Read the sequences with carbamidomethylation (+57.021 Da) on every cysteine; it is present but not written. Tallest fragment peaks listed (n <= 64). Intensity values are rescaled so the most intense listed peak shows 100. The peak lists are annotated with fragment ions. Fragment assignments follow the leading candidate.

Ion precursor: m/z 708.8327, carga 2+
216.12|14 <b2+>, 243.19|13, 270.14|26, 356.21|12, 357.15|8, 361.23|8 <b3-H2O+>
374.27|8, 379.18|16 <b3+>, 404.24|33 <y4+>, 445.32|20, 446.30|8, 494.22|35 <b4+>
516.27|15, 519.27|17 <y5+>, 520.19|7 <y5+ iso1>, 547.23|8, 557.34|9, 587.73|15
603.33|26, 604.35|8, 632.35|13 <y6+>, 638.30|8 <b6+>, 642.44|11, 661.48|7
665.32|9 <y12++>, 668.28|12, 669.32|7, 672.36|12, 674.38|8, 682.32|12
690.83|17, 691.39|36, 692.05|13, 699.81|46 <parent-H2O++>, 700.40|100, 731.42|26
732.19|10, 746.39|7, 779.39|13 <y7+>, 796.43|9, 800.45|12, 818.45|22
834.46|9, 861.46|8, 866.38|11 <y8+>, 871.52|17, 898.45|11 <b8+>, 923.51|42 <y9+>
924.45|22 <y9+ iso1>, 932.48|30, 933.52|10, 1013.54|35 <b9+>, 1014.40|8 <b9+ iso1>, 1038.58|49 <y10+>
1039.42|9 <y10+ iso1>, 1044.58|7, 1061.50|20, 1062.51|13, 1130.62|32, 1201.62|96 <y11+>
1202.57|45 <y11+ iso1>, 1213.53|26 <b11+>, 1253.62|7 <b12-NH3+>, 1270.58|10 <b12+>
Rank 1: SKYDGSFIDAEGK
Certainty: secure, 99%
Could also be: none found
PTMs: none
Formula: C62H93N15O23
Calculated mass: 1415.6569 Da
Intensity explained: 48%
Bond coverage: 11 of 12
Protein match: Glutamate synthase (AB1Y20_009797, A0AB34K6B4)
Position in protein: 312-324
Species: Prymnesium parvum
Residues whose order the peaks leave open: A10-E11

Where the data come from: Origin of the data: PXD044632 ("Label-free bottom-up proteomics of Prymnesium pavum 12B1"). Derived from Prymnesium parvum. Sample conditions: strain: 12B1; material: lyophilized cell pellet; extract: tryptic peptides (urea/SDS lysate). Digestion enzyme: trypsin. The spectra come from Orbitrap Fusion, and fragmentation was by CID. Fragments were measured at unit resolution, so match them within 0.5 m/z.